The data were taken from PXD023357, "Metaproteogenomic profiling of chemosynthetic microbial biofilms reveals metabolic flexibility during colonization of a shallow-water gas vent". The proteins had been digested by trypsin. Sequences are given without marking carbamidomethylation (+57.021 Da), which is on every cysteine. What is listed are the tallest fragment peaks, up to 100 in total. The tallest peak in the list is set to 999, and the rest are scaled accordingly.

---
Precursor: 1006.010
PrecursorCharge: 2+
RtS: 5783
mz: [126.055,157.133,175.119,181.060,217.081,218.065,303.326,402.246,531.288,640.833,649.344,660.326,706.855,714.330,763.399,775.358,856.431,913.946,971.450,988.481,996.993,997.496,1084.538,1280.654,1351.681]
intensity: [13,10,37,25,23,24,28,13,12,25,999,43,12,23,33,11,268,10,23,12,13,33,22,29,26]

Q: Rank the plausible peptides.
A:
  AIDGELDPVIGRDEEVQR [very high]

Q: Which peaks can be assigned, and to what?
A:
157.133,a2
175.119,y1
402.246,y3
531.288,y4
640.833,y11-NH3 2+
649.344,y11 2+
660.326,y5
706.855,y12 2+
714.330,b7
763.399,y13 2+
775.358,y6
856.431,y15 2+
913.946,y16 2+
971.450,y8-NH3
988.481,y8
996.993,p-H2O 2+
997.496,p-NH3 2+
1084.538,y9-NH3
1280.654,y11-NH3
1351.681,b13

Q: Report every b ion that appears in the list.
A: b7 and b13.